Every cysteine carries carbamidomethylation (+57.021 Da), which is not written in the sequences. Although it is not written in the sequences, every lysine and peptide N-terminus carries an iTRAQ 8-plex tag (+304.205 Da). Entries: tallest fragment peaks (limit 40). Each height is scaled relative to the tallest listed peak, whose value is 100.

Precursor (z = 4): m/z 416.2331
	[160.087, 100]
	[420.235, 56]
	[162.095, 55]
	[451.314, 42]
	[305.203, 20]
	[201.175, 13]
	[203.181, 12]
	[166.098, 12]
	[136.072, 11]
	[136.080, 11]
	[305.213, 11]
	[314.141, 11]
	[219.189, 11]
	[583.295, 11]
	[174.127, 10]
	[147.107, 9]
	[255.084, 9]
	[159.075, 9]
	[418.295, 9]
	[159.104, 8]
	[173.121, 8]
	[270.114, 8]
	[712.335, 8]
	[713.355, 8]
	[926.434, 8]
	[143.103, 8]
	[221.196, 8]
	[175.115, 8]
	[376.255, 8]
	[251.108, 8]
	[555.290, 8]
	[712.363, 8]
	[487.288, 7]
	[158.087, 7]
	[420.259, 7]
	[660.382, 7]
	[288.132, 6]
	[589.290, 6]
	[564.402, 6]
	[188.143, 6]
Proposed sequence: DYEVDATLK, 99%
Elemental formula: C60[13C]14H120N16[15N]2O24
Bond coverage: 6 of 8
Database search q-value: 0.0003
Protein match: Collagen alpha-2(I) chain (Col1a2, Q01149)
Protein positions: 1138-1146
Taxon: Mus musculus
Precursor neutral mass: 1660.903 Da
Stretches of unproven order: V4-D5, A6-T7
Annotated peaks: b1 = 420.235, y1 = 451.314, Y immonium = 136.072, b2 = 583.295, b3 = 712.335, b5 = 926.434, y2 = 564.402

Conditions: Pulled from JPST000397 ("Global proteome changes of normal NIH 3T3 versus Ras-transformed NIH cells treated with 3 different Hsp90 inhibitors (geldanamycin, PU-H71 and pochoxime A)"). The sample material stems from Mus musculus. Recorded for this sample: material: cultured fibroblast cells; time: 24 h treatment; medium: DMEM with 10% fetal bovine serum; mixed in run: normal NIH-3T3 and Ras-transformed NIH-3T3 cells treated with vehicle (DMSO), geldanamycin, PU-H71 or pochoxime A. The peptides result from digestion with trypsin. These spectra were measured on TripleTOF 5600.